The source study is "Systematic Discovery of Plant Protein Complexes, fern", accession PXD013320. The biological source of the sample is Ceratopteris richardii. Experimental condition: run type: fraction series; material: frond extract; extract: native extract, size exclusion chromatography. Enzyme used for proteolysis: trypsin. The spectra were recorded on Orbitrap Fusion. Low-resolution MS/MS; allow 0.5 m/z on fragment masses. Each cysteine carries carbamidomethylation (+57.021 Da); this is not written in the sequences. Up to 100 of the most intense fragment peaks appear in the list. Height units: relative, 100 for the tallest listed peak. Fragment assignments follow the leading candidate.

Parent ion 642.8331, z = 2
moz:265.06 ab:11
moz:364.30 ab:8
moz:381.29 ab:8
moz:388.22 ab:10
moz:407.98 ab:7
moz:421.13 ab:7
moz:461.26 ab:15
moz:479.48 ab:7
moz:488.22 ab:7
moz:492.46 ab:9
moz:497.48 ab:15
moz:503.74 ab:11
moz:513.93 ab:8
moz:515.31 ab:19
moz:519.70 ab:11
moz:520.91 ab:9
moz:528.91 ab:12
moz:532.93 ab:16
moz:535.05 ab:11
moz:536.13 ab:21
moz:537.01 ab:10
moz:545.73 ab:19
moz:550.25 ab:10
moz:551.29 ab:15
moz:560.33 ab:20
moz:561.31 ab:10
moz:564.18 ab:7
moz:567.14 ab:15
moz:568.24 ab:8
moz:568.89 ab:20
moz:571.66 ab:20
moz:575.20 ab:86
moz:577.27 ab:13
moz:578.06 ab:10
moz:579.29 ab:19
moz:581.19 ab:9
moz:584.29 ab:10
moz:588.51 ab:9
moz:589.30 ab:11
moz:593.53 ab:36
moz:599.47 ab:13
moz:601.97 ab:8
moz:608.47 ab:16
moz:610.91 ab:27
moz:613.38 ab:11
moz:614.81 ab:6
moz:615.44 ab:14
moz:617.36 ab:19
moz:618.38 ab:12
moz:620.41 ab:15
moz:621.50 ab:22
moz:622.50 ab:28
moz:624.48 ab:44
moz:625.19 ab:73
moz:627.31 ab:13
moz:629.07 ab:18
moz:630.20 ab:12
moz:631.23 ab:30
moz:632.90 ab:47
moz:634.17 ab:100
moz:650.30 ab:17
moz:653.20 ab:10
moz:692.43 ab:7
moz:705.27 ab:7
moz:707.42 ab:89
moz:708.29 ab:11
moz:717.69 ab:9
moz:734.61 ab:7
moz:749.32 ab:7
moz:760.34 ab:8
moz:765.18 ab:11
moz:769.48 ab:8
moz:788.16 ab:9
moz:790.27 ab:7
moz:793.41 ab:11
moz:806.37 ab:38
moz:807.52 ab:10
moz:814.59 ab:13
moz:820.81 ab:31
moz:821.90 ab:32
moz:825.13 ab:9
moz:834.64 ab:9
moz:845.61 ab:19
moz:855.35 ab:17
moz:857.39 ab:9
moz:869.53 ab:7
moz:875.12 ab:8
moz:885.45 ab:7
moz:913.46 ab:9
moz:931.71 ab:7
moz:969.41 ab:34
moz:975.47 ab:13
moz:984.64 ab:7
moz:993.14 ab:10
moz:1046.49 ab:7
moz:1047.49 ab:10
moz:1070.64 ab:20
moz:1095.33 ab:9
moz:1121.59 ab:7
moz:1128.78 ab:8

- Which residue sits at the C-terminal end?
  Arginine, i.e. R.

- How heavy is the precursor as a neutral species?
  The value is 1283.652 Da, the product of (m/z − 1.00728) and 2.

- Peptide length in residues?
  Peptide length = 12 residues.

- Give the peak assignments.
  593.53 = y5, 650.30 = y6, 707.42 = y7, 806.37 = y8, 969.41 = y9, 1070.64 = y10, 479.48 = b4, 692.43 = b7, 749.32 = b8, 421.13 = y3-H2O, 461.26 = b4-H2O, 560.33 = b5-H2O, 617.36 = b6-H2O, 550.25 = a5, 536.13 = y4 or y10++, 634.17 = precursor-H2O++, 561.31 = b5-H2O 13C, 708.29 = y7 13C, 807.52 = y8 13C

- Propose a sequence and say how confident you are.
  {"TLTYVGGGPTYR": 0.99}

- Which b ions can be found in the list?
  b4, b7 and b8.